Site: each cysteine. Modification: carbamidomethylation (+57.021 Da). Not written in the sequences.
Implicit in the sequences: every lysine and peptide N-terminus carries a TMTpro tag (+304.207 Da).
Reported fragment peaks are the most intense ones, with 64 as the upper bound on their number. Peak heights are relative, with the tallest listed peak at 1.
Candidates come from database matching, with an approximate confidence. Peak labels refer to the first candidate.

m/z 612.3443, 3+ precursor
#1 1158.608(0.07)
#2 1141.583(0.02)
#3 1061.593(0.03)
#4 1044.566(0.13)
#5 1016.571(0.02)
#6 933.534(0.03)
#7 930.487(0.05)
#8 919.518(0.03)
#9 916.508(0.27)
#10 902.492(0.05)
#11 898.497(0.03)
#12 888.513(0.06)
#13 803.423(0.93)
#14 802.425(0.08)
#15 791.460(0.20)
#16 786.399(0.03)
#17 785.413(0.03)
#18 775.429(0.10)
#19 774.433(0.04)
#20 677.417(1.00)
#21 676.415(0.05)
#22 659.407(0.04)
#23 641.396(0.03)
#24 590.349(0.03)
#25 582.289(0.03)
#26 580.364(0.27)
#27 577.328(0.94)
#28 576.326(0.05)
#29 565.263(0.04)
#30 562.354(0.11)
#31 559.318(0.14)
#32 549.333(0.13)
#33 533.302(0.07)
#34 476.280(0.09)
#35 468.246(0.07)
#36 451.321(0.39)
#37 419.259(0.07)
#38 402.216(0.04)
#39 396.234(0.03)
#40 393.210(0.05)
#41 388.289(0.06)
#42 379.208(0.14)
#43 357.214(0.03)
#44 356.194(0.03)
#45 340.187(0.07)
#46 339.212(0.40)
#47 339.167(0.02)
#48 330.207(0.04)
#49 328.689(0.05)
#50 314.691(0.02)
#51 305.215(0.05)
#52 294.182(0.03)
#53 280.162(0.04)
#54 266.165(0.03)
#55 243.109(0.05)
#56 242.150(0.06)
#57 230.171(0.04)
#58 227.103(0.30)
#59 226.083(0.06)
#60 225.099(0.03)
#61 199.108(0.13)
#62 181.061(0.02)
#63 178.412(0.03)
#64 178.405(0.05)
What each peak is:
199.108	int. TP
227.103	int. PE
242.150	int. LQ
243.109	int. QN
305.215	cleaved tag
330.207	y3-H2O++
339.212	y3++
340.187	int. PEL
356.194	int. LQN
396.234	y4++
419.259	b1
451.321	y1
468.246	int. PELQ
476.280	b2
549.333	a3
559.318	b3-H2O
562.354	y2-H2O
577.328	b3
580.364	y2
582.289	int. PELQN
659.407	y3-H2O
677.417	y3
774.433	y4-NH3
775.429	a5
785.413	b5-H2O
786.399	b5-NH3
791.460	y4
803.423	b5
888.513	a6
898.497	b6-H2O
902.492	y5-NH3
916.508	b6
919.518	y5
1016.571	a7
1044.566	b7
1141.583	b8-NH3
1158.608	b8
Proposed peptide: NGTPELQNPEK (confidence 99%)
Mods: only the fixed ones
Molecular formula: C67[13C]14H133N17[15N]4O26
Calculated mass: 1834.0082 Da
Precursor mass error: +1.6 ppm
Explained intensity: 84%
Bond coverage: 9 of 10
Precursor neutral mass: 1834.011 Da
Termini: one end was not made by the enzyme
Residues whose order the peaks leave open: P4-E5

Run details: The sample originates from Homo sapiens. Sample conditions: strain: HCT116; material: cell lysate; extract: soluble fraction after 48-58 °C heat gradient; multiplexed treatments: water control, O-acetyl-ADP-ribose, ADP-ribose, nicotinamide, NAD, AMP (1 mM each). Proteolysis was carried out with trypsin. The mass spectrometer used was Orbitrap Fusion Lumos, with HCD as the fragmentation method.